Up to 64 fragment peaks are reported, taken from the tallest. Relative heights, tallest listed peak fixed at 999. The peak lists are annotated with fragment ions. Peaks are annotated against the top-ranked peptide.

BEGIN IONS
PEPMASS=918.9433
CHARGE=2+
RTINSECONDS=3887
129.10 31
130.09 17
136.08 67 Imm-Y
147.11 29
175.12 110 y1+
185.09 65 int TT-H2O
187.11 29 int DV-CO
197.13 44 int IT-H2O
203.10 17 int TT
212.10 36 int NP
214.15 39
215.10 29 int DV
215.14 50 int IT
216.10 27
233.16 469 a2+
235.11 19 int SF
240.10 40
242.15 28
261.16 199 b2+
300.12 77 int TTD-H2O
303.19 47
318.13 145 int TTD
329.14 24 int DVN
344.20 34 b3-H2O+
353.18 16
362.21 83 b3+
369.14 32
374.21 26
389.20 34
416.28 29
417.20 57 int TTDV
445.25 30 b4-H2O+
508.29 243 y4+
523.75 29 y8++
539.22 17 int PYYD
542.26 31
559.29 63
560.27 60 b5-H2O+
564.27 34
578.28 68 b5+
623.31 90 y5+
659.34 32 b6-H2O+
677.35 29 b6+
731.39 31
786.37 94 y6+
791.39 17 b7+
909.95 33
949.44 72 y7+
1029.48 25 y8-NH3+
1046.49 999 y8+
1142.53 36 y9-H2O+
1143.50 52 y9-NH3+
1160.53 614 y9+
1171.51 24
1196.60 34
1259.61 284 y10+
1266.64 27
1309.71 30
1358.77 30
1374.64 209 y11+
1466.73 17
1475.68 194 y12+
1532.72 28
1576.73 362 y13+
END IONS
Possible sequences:
- FITTDVNPYYDSFVR - 0.99
PTMs: none
Chemical formula: C86H121N19O26
Calculated mass: 1835.8730 Da
Share of listed intensity explained: 87%
Cleavages seen: 11 of 14
Protein: Leucine--tRNA ligase, cytoplasmic (LARS1, Q9P2J5)
Species: Homo sapiens
Measured neutral mass: 1835.872 Da
Order not shown by the fragments: F1-I2, S12-V14

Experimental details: The biological source of the sample is Homo sapiens. Recorded for this sample: strain: HCA2-hTert; material: primary fibroblasts; genotype: ATG7 knockout; treatment: heavy SILAC labeling (13C6 Arg, 13C6 Lys); time: 2 days of labeling; medium: SILAC MEM with 15% dialyzed FBS; setting: confluent quiescent culture. Fragmentation by HCD.